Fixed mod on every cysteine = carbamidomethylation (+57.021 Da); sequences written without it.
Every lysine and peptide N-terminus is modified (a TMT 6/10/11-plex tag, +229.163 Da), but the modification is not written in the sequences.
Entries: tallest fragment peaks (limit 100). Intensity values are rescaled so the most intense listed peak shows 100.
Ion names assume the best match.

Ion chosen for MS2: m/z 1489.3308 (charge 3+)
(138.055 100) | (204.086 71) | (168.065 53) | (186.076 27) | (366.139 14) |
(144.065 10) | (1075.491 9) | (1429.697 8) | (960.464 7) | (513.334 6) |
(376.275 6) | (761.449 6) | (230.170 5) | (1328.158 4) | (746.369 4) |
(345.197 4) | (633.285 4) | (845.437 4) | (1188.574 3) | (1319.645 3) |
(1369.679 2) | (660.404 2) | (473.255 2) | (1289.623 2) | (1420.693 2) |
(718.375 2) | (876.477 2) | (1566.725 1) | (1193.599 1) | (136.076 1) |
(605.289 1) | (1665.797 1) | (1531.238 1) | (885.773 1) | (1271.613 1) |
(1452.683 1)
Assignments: 376.275 (y1 +K), 513.334 (y2 +H), 660.404 (y3 +F), 761.449 (y4 +T), 876.477 (y5 +D), 345.197 (b1 +D), 473.255 (b2 +Q), 633.285 (b3 +C), 746.369 (b4 +I), 845.437 (b5 +V), 960.464 (b6 +D), 1075.491 (b7 +D), 1188.574 (b8 +I), 1289.623 (b9 +T), 1452.683 (b10 +Y), 1566.725 (b11 +N), 1665.797 (b12 +V), 1271.613 (b9-H2O), 605.289 (a3), 718.375 (a4), 138.055 (ox HexNAc fragment), 144.065 (ox HexNAc fragment), 168.065 (ox HexNAc-2H2O), 186.076 (ox HexNAc-H2O), 204.086 (ox HexNAc), 366.139 (ox HexHexNAc), 885.773 (Y0³⁺), 1328.158 (Y0²⁺), 1429.697 (Y1²⁺), 1531.238 (Y2²⁺), 136.076 (Y immonium), 230.170 (cleaved tag)
Proposed peptides: {"DQCIVDDITYNVNDTFHK carrying about 1810 Da of N-glycan of unsettled composition, taking the precursor as the M+1 isotope peak": "strong"}
Neutral mass: 4464.971 Da

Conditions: Species sampled: Mus musculus. Sample details: material: primary lung fibroblasts; tmt channels: control, hypoosmotic, hyperosmotic, low temperature, high temperature (duplicates) mixed in one run. Digestion was done with trypsin. Instrument: Q Exactive; fragmentation: HCD.